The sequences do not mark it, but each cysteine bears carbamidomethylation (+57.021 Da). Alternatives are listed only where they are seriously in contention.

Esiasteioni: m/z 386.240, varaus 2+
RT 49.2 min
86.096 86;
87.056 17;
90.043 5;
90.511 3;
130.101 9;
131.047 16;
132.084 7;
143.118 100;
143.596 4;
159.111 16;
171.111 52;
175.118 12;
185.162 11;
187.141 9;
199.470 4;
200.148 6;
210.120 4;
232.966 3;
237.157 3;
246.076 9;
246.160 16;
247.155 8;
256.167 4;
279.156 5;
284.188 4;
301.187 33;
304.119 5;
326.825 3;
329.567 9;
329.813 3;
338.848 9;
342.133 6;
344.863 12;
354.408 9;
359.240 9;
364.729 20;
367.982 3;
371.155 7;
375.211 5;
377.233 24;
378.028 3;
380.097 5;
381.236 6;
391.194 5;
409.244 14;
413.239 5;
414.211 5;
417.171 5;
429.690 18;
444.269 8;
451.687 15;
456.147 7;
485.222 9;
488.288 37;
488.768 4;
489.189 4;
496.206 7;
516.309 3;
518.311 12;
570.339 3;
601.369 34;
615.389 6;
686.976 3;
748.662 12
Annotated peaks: 175.118 [y1 +R], 246.160 [y2 +A], 359.240 [y3 +L], 488.288 [y4 +E], 601.369 [y5 +L], 301.187 [y5²⁺], 171.111 [b2 +GL], 413.239 [b4 +LE], 143.118 [a2], 377.233 [prec-H2O²⁺], 86.096 [imm. L/I]
Sequence: GLLELAR (high)
Mods: none
Chemical formula: C34H62N10O10
Share of listed intensity explained: 51%
Bond coverage: 5 of 6
Order taken from the database: G1-L2

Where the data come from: The sample was obtained from Morus alba. Sample conditions: material: suspension culture cells; extract: total protein, phenol extraction, tryptic digest; time: 72 h. The peptides result from digestion with trypsin. Instrument: 6550 iFunnel Q-TOF LC/MS, CID.